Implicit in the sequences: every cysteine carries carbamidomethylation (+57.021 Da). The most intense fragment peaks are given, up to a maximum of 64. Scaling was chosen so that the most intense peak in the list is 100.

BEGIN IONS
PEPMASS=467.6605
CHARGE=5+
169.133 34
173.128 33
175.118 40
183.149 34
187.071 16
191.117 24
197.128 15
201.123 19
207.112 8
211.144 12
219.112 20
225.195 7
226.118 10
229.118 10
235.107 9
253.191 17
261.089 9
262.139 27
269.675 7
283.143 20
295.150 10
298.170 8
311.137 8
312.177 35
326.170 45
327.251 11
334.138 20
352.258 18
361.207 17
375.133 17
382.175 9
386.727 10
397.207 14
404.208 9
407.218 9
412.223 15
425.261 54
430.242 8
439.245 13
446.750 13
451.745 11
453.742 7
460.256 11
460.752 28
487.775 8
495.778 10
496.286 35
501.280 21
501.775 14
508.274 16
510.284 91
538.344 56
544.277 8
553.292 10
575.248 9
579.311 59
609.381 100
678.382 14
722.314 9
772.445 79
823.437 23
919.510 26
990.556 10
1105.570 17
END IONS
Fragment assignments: 175.118 -> y1 +R, 312.177 -> y2 +H, 425.261 -> y3 +I, 538.344 -> y4 +L, 269.675 -> y4^2, 609.381 -> y5 +A, 772.445 -> y6 +Y, 386.727 -> y6^2, 919.510 -> y7 +F, 460.256 -> y7^2, 990.556 -> y8 +A, 495.778 -> y8^2, 1105.570 -> y9 +D, 553.292 -> y9^2, 439.245 -> y11^3 +PL, 823.437 -> b7, 412.223 -> b7^2, 460.752 -> b8^2 +P, 510.284 -> b9^2 +V, 295.150 -> y2-NH3, 226.118 -> b2-NH3, 451.745 -> b8-H2O^2, 501.280 -> b9-H2O^2, 501.775 -> b9-NH3^2, 169.133 -> internal-PV-CO, 173.128 -> internal-SI-CO, 183.149 -> internal-IP-CO, 187.071 -> internal-DA, 191.117 -> internal-AF-CO, 197.128 -> internal-PV, 201.123 -> internal-SI, 207.112 -> internal-YA-CO, 211.144 -> internal-IP, 219.112 -> internal-AF, 229.118 -> internal-LD, 235.107 -> internal-YA, 283.143 -> internal-FY-CO, 311.137 -> internal-FY, 326.170 -> internal-PLD, 334.138 -> internal-DAF, 382.175 -> internal-AFY, 397.207 -> internal-PLDA, 544.277 -> internal-PLDAF
Best match: NKDKHSIPVPLDAFYALIHR
Confidence: 0.99
Modified residues: none
Monoisotopic mass: 2333.2644 Da
Share of listed intensity explained: 76%
Precursor neutral mass: 2333.266 Da
Stretches of unproven order: N1-I7, P10-L11

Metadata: Protease: trypsin.